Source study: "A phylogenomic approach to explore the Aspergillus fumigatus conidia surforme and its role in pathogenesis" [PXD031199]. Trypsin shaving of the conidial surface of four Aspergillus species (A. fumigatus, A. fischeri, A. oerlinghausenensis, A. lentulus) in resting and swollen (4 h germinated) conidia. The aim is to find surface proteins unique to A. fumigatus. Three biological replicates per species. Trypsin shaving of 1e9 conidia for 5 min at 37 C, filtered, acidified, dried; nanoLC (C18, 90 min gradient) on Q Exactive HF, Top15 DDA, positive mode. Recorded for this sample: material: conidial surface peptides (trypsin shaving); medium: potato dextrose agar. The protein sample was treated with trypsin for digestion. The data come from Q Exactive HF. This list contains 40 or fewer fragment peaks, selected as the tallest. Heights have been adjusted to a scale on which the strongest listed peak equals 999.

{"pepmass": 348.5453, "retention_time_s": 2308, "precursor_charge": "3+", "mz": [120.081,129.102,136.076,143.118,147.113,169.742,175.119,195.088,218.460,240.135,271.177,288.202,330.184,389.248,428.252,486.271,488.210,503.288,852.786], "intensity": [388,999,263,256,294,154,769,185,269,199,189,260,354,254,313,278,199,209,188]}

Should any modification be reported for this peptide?
No, nothing to report.

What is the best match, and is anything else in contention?
KELGLNTIR
Probability correct: 99%
Next best: none found

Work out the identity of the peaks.
175.119 y1, 428.252 b4, 486.271 y4-NH3, 288.202 y2, 389.248 y3, 503.288 y4, 240.135 b2-H2O, 271.177 y2-NH3

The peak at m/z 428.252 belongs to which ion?
At m/z 428.252 the ion is b4, which denotes the first 4 residues (KELG), charge 1+.